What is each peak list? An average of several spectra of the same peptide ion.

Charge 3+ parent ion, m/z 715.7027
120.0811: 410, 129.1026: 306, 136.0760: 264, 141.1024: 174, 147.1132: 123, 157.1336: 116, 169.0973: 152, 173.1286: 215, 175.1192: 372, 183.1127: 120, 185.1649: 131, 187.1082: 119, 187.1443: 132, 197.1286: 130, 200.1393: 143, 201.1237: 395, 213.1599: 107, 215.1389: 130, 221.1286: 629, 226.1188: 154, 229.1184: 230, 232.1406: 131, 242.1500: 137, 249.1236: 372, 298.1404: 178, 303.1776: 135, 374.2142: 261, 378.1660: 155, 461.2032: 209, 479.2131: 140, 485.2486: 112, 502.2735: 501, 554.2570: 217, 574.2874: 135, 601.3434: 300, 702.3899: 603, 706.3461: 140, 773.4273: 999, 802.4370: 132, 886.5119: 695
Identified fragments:
175.1192 → y1 +R
232.1406 → y2 +G
303.1776 → y3 +A
374.2142 → y4 +A
502.2735 → y5 +Q
601.3434 → y6 +V
702.3899 → y7 +T
773.4273 → y8 +A
886.5119 → y9 +L
249.1236 → b2 +TF
378.1660 → b3 +E
479.2131 → b4 +T
706.3461 → b6 +IN
485.2486 → y5-NH3
461.2032 → b4-H2O
574.2874 → b5-H2O
221.1286 → a2
141.1024 → int. PA-CO
169.0973 → int. PA
173.1286 → int. TV-CO
183.1127 → int. TV-H2O
185.1649 → int. VL-CO
187.1443 → int. TI-CO
197.1286 → int. TI-H2O
201.1237 → int. TV
213.1599 → int. VL
215.1389 → int. TI
554.2570 → int. PAN[Deamidated]GNV
120.0811 → immonium F
Call: TFETINPAN[Deamidated]GNVLATVQAAGR (favoured) or TFETINPANGN[Deamidated]VLATVQAAGR (outside chance)
The site of the modification is ambiguous.
Source protein: Betaine aldehyde dehydrogenase (betB, P17445) | Protein positions: 23-43 | Taxon: Escherichia coli

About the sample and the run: Species sampled: Escherichia coli. Precursors were fragmented using HCD.